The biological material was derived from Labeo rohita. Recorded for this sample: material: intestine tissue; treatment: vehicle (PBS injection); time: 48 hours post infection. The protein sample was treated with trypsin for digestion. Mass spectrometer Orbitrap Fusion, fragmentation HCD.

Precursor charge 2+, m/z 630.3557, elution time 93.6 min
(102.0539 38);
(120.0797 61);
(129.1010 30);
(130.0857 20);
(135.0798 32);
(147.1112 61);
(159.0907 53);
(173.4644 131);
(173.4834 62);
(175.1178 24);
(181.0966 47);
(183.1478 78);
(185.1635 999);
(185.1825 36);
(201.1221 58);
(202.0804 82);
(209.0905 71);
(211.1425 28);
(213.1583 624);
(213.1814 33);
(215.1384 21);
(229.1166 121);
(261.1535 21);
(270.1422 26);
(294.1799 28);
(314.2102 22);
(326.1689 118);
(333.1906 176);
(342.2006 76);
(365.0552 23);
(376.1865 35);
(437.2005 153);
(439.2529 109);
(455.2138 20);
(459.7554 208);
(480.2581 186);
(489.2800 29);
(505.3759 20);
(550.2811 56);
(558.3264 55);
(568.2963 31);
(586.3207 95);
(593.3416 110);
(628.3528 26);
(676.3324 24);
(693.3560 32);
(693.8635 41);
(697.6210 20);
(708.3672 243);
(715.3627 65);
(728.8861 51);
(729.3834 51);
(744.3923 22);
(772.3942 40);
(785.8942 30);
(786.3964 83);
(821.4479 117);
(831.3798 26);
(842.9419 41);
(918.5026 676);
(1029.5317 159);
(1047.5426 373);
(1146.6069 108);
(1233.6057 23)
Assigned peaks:
- y1 +K, 147.1112
- y2 +W, 333.1906
- y3 +F, 480.2581
- y4 +L, 593.3416
- y5 +D, 708.3672
- y6 +I, 821.4479
- y7 +P, 918.5026
- y7²⁺, 459.7554
- y8 +E, 1047.5426
- y9 +V, 1146.6069
- b2 +IV, 213.1583
- b3 +E, 342.2006
- b4 +P, 439.2529
- y1-H2O, 129.1010
- y1-NH3, 130.0857
- y8-H2O, 1029.5317
- a2, 185.1635
- int PI-CO, 183.1478
- int VE-CO, 201.1221
- int PI, 211.1425
- int VE, 229.1166
- int VEP, 326.1689
- int DLF, 376.1865
- int EPID, 455.2138
- int PIDLF, 586.3207
- int PIDLFW, 772.3942
- immonium E, 102.0539
- immonium F, 120.0797
- immonium W, 159.0907
Rank 1: IVEPIDLFWK (confidence 99%)
Modifications: none
Theoretical neutral mass: 1258.6962 Da
Mass error: +0.5 ppm
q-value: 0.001
Source protein: Methanethiol oxidase (H4Q32_017369, A0ABQ8LWP1)
Protein positions: 109-118
Species: Labeo rohita
Cleavage: one end was not made by the enzyme
Order not shown by the fragments: none